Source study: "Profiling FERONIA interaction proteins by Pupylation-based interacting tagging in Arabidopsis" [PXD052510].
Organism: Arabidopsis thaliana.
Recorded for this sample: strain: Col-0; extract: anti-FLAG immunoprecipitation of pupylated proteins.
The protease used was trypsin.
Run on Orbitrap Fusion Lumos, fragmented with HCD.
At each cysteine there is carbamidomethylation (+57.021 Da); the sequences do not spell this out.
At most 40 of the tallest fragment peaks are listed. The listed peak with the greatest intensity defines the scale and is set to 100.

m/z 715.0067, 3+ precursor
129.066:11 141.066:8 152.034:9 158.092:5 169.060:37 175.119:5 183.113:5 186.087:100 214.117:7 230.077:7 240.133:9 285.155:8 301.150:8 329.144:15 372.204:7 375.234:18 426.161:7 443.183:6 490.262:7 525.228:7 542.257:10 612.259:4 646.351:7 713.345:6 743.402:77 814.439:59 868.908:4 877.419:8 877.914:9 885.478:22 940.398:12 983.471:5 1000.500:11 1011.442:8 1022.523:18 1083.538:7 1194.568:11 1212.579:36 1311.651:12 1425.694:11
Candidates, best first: no confident match
Neutral mass: 2141.998 Da